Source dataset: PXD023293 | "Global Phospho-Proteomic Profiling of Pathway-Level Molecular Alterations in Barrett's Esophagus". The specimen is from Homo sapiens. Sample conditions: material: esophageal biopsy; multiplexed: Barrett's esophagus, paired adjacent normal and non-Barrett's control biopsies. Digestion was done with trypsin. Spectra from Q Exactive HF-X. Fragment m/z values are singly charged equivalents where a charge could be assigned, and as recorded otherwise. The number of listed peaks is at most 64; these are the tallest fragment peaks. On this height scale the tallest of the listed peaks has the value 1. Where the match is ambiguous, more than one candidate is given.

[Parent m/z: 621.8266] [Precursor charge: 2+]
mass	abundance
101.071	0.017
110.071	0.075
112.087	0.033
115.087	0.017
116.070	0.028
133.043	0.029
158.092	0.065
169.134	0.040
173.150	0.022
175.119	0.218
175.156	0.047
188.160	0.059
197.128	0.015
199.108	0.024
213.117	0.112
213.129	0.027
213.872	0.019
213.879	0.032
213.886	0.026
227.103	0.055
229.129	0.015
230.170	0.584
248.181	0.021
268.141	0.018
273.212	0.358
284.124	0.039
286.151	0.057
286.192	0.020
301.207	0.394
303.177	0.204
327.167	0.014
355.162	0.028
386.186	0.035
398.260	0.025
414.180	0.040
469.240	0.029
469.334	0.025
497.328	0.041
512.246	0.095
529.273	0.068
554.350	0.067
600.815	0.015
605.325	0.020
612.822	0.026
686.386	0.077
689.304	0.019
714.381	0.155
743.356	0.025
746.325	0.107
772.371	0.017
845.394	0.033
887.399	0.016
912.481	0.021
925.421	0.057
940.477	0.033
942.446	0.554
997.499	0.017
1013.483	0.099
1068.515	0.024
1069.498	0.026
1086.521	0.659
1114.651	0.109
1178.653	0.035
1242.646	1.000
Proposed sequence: [+229.1629]-APVGC[+57.0215]PEGAR
Certainty: 99%
PTMs: a TMT 6/10/11-plex tag on the N-terminus and carbamidomethylation on C5 | Chemical formula: C49[13C]4H88N15[15N]O16S | Precursor mass error: -0.2 ppm | Backbone bonds with an ion: 8 of 9 | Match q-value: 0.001 | Protein match: Mucin-5AC (MUC5AC, P98088) | Protein positions: 5353-5362 | Organism: Homo sapiens | Precursor neutral mass: 1241.639 Da | Order taken from the database: P6-E7
Matched peaks: imm R-17 at 112.087, imm C(cam) at 133.043, y1-17 at 158.092, int PV-28 at 169.134, y1 at 175.119, int PV at 197.128, int PE-28 at 199.108, int PE at 227.103, y2-17 at 229.129, cleaved tag at 230.170, a1 at 273.212, int PEG at 284.124, y3-17 at 286.151, b1 at 301.207, y3 at 303.177, int PEGA at 355.162, b2 at 398.260, int PVGC[+57.0215] at 414.180, a3 at 469.334, b3 at 497.328, y5-17 at 512.246, y5 at 529.273, b4 at 554.350, prec-18^2 at 612.822, a5 at 686.386, y6 at 689.304, b5 at 714.381, y7 at 746.325, y8 at 845.394, a7 at 912.481, y9-17 at 925.421, b7 at 940.477, y9 at 942.446, b8 at 997.499, prec at 1242.646